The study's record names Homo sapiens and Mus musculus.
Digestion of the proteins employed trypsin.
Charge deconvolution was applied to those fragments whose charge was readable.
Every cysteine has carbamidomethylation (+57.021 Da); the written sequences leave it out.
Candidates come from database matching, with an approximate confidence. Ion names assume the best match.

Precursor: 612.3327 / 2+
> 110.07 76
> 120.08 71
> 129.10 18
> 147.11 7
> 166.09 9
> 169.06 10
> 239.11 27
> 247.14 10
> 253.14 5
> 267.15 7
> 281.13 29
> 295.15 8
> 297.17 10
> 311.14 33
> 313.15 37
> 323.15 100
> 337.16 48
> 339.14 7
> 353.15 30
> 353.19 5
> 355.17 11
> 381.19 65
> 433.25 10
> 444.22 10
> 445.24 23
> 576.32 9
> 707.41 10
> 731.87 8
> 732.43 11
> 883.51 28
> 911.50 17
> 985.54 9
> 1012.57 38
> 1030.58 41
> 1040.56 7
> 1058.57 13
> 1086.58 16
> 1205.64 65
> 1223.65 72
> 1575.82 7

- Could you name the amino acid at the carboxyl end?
  It is phenylalanine (F).

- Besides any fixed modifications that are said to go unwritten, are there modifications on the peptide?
  No modification to report.

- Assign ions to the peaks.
  110.07: imm. H, 1223.65: p, 120.08: imm. F, 1030.58: a10, 313.15: y2, 353.15: b4, 883.51: a9, 239.11: b2, 911.50: b9, 1086.58: y10, 1058.57: b10, 707.41: b7, 166.09: y1, 576.32: b6-18, 985.54: y9, 1040.56: b10-18

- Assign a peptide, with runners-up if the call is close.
  - HTGGKILGFFF (99%)

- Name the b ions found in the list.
  b2, b4, b7, b9 and b10.

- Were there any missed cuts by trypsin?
  1 found, after K5.